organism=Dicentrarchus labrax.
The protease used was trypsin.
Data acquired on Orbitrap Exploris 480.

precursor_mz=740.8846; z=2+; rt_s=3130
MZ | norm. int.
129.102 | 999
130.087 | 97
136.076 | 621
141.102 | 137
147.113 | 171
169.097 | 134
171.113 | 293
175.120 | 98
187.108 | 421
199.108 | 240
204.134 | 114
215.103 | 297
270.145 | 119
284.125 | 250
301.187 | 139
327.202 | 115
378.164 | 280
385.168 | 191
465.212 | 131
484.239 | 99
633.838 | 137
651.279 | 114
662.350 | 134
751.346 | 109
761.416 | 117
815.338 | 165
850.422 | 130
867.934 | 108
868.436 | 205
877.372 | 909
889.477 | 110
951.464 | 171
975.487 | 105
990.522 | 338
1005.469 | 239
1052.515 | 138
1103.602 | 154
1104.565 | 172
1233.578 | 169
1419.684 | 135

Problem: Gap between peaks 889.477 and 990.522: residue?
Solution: Measured gap 101.045 versus residue mass 101.048: a match to threonine (T).

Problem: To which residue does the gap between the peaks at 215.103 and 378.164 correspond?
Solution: The difference is 163.061, which corresponds to tyrosine (Y), residue mass 163.063.

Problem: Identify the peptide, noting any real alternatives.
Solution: DVYLTQVKDSANK (confidence 99%)

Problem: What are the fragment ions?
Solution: y1 +K (147.113), y6 (662.350), y7 +V (761.416), y8 +Q (889.477), y9 +T (990.522), y10 +L (1103.602), y11++ +Y (633.838), b2 +DV (215.103), b3 +Y (378.164), y1-H2O (129.102), y1-NH3 (130.087), a2 (187.108), imm Y (136.076)

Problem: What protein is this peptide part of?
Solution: Apolipoprotein A-I (LOC127362115, A0A8P4GDQ8), residues 37 to 49.

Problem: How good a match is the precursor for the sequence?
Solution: The m/z calculates to 740.8857, so the error is -1.5 ppm.

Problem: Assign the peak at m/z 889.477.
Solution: The signal at m/z 889.477 corresponds to y8, namely the last 8 residues (QVKDSANK), charge 1+.

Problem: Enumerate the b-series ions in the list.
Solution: b2 and b3.